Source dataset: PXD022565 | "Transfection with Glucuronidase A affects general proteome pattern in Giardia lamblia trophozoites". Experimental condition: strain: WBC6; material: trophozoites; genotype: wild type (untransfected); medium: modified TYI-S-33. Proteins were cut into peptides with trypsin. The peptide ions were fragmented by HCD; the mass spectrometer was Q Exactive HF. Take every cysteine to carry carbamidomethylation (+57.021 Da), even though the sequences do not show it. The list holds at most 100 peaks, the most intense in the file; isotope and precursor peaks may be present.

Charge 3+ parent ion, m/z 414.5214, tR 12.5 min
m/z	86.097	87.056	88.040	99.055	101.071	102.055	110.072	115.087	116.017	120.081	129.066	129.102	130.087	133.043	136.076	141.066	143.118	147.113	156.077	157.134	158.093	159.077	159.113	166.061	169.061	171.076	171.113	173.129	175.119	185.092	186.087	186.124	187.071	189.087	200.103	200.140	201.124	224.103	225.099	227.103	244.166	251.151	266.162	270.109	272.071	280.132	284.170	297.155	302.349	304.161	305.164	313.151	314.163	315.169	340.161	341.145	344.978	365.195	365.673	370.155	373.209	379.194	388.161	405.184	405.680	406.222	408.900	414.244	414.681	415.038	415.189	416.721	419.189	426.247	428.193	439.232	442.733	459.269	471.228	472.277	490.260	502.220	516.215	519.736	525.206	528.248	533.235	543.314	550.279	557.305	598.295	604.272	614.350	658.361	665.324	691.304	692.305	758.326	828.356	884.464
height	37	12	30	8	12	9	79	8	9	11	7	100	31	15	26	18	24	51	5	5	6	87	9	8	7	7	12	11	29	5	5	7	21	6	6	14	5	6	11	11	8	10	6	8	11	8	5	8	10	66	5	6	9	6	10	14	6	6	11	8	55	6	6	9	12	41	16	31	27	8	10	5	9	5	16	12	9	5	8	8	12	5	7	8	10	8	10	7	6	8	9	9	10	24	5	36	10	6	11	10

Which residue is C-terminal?
R (arginine).

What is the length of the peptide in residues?
It has 11 residues.

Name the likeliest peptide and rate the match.
DANLHSANDER 99%

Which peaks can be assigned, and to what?
86.10 immonium L/I; 87.06 immonium N; 88.04 a1; 102.06 immonium E; 110.07 immonium H; 158.09 y1-NH3; 159.08 a2; 169.06 b2-H2O; 175.12 y1; 187.07 b2; 304.16 y2; 305.16 y2+i; 365.20 internal NLH; 405.68 y7-H2O²⁺; 419.19 y3; 471.23 y8²⁺; 516.22 y4-NH3; 519.74 y9-NH3²⁺; 528.25 y9²⁺; 533.24 y4; 604.27 y5; 691.30 y6; 692.31 y6+i; 828.36 y7

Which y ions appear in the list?
y1, y2, y3, y4, y5, y6, y7, y8 and y9.

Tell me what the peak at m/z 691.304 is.
The peak at m/z 691.304 comes from y6, that is, the last 6 residues (SANDER), charge 1+.